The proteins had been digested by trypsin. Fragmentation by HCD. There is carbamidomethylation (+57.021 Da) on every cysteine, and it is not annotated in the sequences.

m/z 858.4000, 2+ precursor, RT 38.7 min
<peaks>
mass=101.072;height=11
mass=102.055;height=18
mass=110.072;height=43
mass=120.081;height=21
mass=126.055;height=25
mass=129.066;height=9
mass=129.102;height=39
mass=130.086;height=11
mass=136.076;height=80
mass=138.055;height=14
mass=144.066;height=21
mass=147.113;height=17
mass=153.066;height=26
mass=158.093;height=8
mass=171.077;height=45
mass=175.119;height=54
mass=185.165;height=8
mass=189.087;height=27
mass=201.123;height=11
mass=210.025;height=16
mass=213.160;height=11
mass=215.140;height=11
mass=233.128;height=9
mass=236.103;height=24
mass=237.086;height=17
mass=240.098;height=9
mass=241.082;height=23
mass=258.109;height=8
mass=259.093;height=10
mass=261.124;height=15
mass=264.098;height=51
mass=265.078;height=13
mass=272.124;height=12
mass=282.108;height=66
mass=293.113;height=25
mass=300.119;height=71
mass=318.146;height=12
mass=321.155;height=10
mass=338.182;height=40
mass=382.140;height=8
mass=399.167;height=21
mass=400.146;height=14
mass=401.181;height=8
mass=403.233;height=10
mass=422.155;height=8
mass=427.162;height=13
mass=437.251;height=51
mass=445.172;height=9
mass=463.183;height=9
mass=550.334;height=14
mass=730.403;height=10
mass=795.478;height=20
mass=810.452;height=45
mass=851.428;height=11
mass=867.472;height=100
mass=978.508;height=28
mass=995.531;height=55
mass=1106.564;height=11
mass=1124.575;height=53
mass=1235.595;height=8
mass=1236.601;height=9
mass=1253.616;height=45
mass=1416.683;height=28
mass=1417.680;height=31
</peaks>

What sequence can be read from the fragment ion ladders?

Precursor neutral mass is 1714.785 Da (m/z 858.4000, charge state 2+).

y series read C-terminus first; origin at water plus a proton (19.018):
y1 175.119: +156.101 = R
y2 338.182: +163.063 = Y
y3 437.251: +99.069 = V
y4 550.334: +113.083 = L/I
y6 810.452: +260.118 = tentatively L/I + M(+15.99), or P + Y, order unknown
y7 867.472: +57.020 = G
y8 995.531: +128.059 = Q
y9 1124.575: +129.044 = E
y10 1253.616: +129.041 = E
y11 1416.683: +163.067 = Y
Final y -> MH+: 299.11 = unidentified residues

b ladder as read from the N-terminus, with a proton (1.007) as the base:
b 300.119: +299.112 = unidentified residues
b 463.183: +163.064 = Y

Sequence with mass gaps: <299.112>YEEQG<260.118>LVYR. Mass does not tell L from I, so L stands for either.

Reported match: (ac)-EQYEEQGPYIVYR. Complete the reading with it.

(ac)-EQ weighs 299.112, for the gap of 299.112.
PY weighs 260.116, for the gap of 260.118.
Whole peptide: calculated 1714.784 Da, measured 1714.785.

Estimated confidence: 99%
Ions assigned:
101.072 → immonium Q
102.055 → immonium E
136.076 → immonium Y
144.066 → a1
158.093 → y1-NH3
175.119 → y1
185.165 → int IV-CO
213.160 → int IV
233.128 → int PY-CO
240.098 → int EQ-H2O
241.082 → int EE-H2O
258.109 → int EQ
259.093 → int EE
261.124 → int PY
272.124 → a2
282.108 → b2-H2O
293.113 → int YE
300.119 → b2
318.146 → int GPY
321.155 → y2-NH3
338.182 → y2
422.155 → int YEE
437.251 → y3
445.172 → b3-H2O
463.183 → b3
550.334 → y4
810.452 → y6
867.472 → y7
978.508 → y8-NH3
995.531 → y8
1106.564 → y9-H2O
1124.575 → y9
1235.595 → y10-H2O
1236.601 → y10-H2O isotope
1253.616 → y10
1416.683 → y11
1417.680 → y11 isotope